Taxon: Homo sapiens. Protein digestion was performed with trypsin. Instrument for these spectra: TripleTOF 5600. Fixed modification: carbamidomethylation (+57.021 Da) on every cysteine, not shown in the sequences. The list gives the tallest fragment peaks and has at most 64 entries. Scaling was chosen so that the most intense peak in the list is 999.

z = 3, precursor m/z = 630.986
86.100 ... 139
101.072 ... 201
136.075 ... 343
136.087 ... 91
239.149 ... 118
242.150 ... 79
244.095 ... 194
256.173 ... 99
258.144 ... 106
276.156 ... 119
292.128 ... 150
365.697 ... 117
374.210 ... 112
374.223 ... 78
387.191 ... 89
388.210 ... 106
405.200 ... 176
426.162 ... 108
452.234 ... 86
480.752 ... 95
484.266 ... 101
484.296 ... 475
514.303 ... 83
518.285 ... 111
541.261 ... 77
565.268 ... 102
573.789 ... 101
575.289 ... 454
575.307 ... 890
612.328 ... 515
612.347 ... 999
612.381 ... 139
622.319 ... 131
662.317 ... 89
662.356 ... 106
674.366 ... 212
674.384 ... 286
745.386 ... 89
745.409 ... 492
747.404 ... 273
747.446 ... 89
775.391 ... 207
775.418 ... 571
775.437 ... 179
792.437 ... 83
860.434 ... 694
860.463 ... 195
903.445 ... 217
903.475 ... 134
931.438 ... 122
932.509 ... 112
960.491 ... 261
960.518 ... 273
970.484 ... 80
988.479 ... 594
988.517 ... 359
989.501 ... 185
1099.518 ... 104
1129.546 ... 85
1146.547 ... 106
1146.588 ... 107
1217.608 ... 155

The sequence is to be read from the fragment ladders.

With m/z 630.986 and charge 3+, the precursor has a neutral mass of 1889.936 Da.

y ladder, starting at 19.018 for water plus a proton, read from the C-terminus:
y2 276.156: +257.138 = maybe E + K, or R + T; order not shown
y3 405.200: +129.044 = E
y4 518.285: +113.085 = L/I
y5 575.307: +57.022 = G
y6 674.366: +99.059 = V
y7 745.409: +71.043 = A
y8 860.434: +115.025 = D
y? 988.479: +128.045 = maybe Q, or A + G; order not shown
Gap from the last y ion to MH+: 902.46 = a gap that this step does not resolve

b series | from N-terminus | start H+ (1.007):
b2 256.173: +255.166 = maybe R + V; order not shown
b4 484.296: +228.123 = maybe D + L/I, or E + V; order not shown
b5 612.347: +128.051 = Q
b6 775.418: +163.071 = Y
b7 903.475: +128.057 = Q
b8 960.491: +57.016 = G
b10 1146.547: +186.056 = maybe A + D, or E + G; order not shown

Joining the ladders at b 960.491 and y 860.434: 71.03 = A

What the steps support is <255.166><228.123>QYQGADAVGLE<257.138>; they leave the rest open. Any L could be I.

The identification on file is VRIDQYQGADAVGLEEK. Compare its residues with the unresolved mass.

The gap of 255.166 is VR, calculated 255.170.
The gap of 228.123 is ID, calculated 228.111.
The gap of 257.138 is EK, calculated 257.138.
The whole peptide comes to 1889.948 Da, against 1889.936 measured.

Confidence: 99%
Peak labels: Imm-Q at 101.072, Imm-Y at 136.075, b2-NH3 at 239.149, int DQ at 244.095, b2 at 256.173, y2-H2O at 258.144, y2 at 276.156, int QY at 292.128, y3-H2O at 387.191, b6++ at 388.210, y3 at 405.200, b7++ at 452.234, b8++ at 480.752, b4 at 484.296, y4 at 518.285, b10-NH3++ at 565.268, b10++ at 573.789, y5 at 575.307, b5 at 612.347, y6 at 674.366, y7 at 745.409, b6 at 775.418, y8 at 860.434, b7 at 903.475, b8 at 960.491, y10-H2O at 970.484, y10 at 988.479, y11-NH3 at 1099.518, b10-NH3 at 1129.546, b10 at 1146.547, b11 at 1217.608